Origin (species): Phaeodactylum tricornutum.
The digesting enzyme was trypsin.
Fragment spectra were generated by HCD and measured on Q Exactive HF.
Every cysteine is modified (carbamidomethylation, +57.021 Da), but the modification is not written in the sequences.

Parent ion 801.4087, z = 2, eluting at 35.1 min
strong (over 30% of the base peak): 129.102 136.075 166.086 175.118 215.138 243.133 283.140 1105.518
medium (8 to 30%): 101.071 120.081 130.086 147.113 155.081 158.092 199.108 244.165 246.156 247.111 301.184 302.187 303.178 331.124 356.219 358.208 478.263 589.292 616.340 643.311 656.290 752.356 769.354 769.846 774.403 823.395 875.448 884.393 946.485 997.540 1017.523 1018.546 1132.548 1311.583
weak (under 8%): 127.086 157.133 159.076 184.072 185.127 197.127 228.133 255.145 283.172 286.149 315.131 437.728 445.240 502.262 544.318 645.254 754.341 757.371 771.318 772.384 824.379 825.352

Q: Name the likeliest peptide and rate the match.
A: ELVQDAATTEAAVQR
Estimated confidence: very high

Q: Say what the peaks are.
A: 243.133 is b2, 215.138 is a2, 175.118 is y1, 946.485 is y9, 1017.523 is y10, 875.448 is y8, 1132.548 is y11, 303.178 is y2, 101.071 is imm. Q, 774.403 is y7, 158.092 is y1-NH3, 544.318 is y5, 757.371 is y7-NH3, 286.149 is y2-NH3
Probable second peptide in the scan: ASNGGGGGSPTYSSLPGQAYSGSGPGK (3+), giving 147.113 is y1, 159.076 is b2, 301.184 is y3, 358.208 is y4, 589.292 is y7, 645.254 is b9, 752.356 is y8, 1105.518 is y12